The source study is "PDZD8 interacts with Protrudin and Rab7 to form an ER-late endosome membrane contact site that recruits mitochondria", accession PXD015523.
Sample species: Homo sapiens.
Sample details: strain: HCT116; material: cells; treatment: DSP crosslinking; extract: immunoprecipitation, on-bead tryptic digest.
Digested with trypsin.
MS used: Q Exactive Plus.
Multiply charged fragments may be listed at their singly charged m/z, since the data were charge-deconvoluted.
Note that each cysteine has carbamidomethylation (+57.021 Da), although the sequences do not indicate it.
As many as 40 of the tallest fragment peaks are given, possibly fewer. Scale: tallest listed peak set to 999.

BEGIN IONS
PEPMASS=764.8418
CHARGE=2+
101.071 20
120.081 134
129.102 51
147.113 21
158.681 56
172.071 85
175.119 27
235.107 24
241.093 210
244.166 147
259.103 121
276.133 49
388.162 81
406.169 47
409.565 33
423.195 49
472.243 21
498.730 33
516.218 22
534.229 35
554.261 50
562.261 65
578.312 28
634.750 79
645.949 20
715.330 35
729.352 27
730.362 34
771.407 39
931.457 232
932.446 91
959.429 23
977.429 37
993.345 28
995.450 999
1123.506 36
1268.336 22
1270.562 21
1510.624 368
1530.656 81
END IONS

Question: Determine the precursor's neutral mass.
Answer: The expression (m/z − 1.00728) × 2 evaluates to 1527.669 Da.

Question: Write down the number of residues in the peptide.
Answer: 13 residues long.

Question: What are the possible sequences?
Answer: NGSFQPTNEM(+15.99)M(+15.99)LK 99%

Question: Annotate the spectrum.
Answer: imm. Q (101.071), imm. F (120.081), y1-H2O+ (129.102), y1+ (147.113), b2+ (172.071), int. SF (235.107), b3-H2O+ (241.093), b3+ (259.103), int. FQ (276.133), b4-H2O+ (388.162), b4+ (406.169), b5-H2O+ (516.218), b5+ (534.229), y4+ (554.261), y9++ (562.261), y8-CH4SO+ (931.457), y8-H2O+ (977.429), y8+ (995.450), y9+ (1123.506), y10+ (1270.562)

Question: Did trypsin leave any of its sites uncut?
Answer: Missed sites: 0.

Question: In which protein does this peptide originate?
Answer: Acyl-CoA-binding domain-containing protein 5 (ACBD5, Q5T8D3), residues 58 to 70.

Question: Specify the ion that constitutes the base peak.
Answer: m/z 995.450 = y8+; the last 8 residues (PTNEMMLK), charge 1+.